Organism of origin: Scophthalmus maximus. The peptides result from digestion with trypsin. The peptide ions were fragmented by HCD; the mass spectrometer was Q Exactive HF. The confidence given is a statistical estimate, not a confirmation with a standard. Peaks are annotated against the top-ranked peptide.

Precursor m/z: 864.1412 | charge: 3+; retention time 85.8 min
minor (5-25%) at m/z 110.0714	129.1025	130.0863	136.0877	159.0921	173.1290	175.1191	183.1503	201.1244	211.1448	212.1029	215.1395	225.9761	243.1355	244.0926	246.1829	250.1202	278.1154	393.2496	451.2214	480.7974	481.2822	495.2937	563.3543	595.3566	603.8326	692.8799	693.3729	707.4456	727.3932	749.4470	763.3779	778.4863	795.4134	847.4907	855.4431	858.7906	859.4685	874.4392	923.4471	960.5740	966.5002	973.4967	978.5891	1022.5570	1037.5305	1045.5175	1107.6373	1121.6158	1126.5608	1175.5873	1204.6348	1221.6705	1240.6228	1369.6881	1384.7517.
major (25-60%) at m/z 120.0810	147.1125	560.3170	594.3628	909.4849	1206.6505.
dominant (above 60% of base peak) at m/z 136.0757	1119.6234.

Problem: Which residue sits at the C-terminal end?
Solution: Lysine, written K.

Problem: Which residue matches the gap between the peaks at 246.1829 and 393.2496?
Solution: The spacing of 147.0667 matches phenylalanine (F), whose residue mass is 147.0684.

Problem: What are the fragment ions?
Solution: y1 147.1125; y2 246.1829; y3 393.2496; y5 563.3543; y7 749.4470; y8 909.4849; y9 1022.5570; y10 1119.6234; y10^2 560.3170; y11 1206.6505; y11^2 603.8326; b2 211.1448; b5 495.2937; b6 594.3628; b7 707.4456; b8 778.4863; b10 978.5891; b11 1107.6373; b12 1221.6705; b13 1384.7517; y1-H2O 129.1025; y1-NH3 130.0863; b9-H2O 847.4907; b10-H2O 960.5740; b12-NH3 1204.6348; a2 183.1503; int. SL-CO 173.1290; int. SL 201.1244; int. PN 212.1029; int. LE-CO 215.1395; int. LE 243.1355; int. EN 244.0926; int. NY-CO 250.1202; int. NY 278.1154; immonium F 120.0810; immonium Y 136.0757

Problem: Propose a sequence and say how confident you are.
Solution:
- LPNGLVIASLENYSPLC(cam)SVGLFVK (99%)